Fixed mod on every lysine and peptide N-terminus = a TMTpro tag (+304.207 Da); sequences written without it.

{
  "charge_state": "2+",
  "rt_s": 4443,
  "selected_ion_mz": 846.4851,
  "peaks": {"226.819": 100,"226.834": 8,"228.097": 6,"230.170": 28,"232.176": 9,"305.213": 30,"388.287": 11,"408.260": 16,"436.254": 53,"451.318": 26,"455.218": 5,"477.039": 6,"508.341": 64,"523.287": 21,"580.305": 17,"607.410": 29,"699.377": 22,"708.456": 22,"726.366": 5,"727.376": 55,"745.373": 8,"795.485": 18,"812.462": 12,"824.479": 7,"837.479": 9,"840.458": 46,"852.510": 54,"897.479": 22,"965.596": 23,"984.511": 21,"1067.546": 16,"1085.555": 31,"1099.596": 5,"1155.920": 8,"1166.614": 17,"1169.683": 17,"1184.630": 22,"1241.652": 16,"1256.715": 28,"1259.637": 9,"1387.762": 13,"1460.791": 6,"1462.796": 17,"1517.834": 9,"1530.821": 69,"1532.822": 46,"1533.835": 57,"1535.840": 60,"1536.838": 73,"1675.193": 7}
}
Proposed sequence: MSGFLGSTVGK
Estimated probability: 99%
Modified residues: only the fixed ones
Molecular formula: C63[13C]14H128N14[15N]4O21S
Error: -1.0 ppm
Bonds covered: 10 of 10
Protein match: Putative cytochrome B subunit (sdhC, Q6MRQ1)
Observed mass: 1690.956 Da
Order not shown by the fragments: none
Ion assignments:
tag ion	305.213
a1	408.260
b1	436.254
y1	451.318
y2	508.341
b2	523.287
b3	580.305
y3	607.410
a4	699.377
y4	708.456
b4	727.376
y5	795.485
a5	812.462
parent-H2O++	837.479
b5	840.458
y6	852.510
b6	897.479
y7	965.596
b7	984.511
b8-H2O	1067.546
b8	1085.555
b9-H2O	1166.614
y9	1169.683
b9	1184.630
b10	1241.652
y10	1256.715

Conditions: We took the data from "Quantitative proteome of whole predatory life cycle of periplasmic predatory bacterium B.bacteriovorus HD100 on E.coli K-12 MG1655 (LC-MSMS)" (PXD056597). The material is from Bdellovibrio bacteriovorus HD100. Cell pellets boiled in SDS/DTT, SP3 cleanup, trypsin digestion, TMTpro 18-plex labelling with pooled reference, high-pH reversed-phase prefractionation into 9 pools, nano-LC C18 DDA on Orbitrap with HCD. Conditions of this sample: strain: HD100 and K-12 MG1655; material: cell pellet; genotype: wild type; medium: Ca/HEPES buffer. Proteins were proteolysed with trypsin. Acquired on Orbitrap Fusion Lumos.